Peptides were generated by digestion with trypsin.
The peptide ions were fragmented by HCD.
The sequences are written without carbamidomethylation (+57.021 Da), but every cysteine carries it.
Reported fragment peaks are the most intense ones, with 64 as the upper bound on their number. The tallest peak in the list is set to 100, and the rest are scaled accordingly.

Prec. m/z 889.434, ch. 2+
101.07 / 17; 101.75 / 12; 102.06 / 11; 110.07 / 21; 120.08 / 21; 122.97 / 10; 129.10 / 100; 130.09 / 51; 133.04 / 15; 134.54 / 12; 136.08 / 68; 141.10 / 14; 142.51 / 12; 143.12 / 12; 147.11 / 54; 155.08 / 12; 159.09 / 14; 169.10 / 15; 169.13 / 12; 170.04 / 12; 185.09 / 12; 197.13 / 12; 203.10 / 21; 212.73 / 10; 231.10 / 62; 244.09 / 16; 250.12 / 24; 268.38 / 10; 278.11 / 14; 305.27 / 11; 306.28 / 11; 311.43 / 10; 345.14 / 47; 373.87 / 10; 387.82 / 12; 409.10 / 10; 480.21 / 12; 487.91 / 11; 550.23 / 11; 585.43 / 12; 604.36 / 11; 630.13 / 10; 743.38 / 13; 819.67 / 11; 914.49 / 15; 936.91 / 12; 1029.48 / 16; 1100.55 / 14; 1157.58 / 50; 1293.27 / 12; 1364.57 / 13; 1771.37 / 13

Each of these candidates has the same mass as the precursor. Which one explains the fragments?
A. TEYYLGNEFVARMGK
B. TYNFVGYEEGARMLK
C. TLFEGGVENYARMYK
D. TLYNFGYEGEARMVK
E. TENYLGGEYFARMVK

The answer is E, TENYLGGEYFARMVK.

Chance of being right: 99%
Annotation: 147.11 [y1], 604.36 [y5], 914.49 [y7], 1100.55 [y9], 1157.58 [y10], 231.10 [b2], 345.14 [b3], 129.10 [y1-H2O], 130.09 [y1-NH3], 203.10 [a2], 244.09 [int. EN], 250.12 [int. NY-CO], 278.11 [int. NY], 102.06 [immonium E], 120.08 [immonium F], 136.08 [immonium Y]